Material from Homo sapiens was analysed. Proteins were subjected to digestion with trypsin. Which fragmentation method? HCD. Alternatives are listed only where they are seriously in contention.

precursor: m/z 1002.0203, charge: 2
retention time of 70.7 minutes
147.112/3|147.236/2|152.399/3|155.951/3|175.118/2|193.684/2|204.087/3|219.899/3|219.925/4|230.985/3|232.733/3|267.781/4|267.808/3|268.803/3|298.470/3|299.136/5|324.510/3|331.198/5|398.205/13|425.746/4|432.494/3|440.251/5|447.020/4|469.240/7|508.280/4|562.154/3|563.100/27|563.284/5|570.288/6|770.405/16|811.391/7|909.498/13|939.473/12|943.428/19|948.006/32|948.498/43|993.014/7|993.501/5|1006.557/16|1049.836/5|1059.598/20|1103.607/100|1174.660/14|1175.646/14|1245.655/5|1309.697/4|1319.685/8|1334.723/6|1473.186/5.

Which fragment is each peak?
- 147.112: y1
- 331.198: y3
- 909.498: y9
- 1006.557: y10
- 1103.607: y11
- 1174.660: y12
- 299.136: b3
- 398.205: b4
- 469.240: b5
- 570.288: b6
- 811.391: b9-H2O
- 993.014: p-H2O++
- 993.501: p-NH3++
- 440.251: PAVAT internal
- 563.284: PPPPSS internal

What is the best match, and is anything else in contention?
(carb)-SPAVATSTAAPPPPSSPLPSK
Posterior probability: 0.90

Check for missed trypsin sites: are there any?
The peptide contains none.

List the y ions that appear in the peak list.
y1, y3, y9, y10, y11 and y12.